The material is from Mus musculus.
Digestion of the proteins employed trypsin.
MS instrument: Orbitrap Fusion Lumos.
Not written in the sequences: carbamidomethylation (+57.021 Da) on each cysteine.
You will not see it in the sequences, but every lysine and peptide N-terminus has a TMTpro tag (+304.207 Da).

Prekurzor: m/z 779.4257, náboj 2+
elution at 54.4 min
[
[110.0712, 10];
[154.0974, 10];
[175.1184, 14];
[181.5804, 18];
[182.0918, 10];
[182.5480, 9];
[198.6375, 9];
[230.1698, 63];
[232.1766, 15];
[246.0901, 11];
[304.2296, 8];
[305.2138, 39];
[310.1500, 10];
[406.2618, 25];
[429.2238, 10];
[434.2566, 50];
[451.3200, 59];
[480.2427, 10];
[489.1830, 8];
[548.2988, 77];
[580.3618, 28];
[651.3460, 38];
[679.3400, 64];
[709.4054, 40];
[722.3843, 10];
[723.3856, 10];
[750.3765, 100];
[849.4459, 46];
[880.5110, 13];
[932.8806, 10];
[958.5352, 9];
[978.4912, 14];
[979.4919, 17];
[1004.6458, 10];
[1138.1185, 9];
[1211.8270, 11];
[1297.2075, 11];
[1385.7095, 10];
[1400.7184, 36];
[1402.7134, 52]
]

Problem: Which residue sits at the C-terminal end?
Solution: Lysine [K].

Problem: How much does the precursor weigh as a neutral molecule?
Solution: Applying (m/z − 1.00728) × 2 yields 1556.837 Da.

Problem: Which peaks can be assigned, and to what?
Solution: 451.3200 (y1 +K), 580.3618 (y2 +E), 709.4054 (y3 +E), 434.2566 (b1 +E), 548.2988 (b2 +N), 679.3400 (b3 +M), 750.3765 (b4 +A), 849.4459 (b5 +V), 978.4912 (b6 +E), 406.2618 (a1), 651.3460 (a3), 722.3843 (a4), 246.0901 (internal-NM), 305.2138 (tag ion)

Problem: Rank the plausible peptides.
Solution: ENMAVEEK
How sure: secure, 99%

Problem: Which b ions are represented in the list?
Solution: b1, b2, b3, b4, b5 and b6.

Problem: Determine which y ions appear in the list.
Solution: y1, y2 and y3.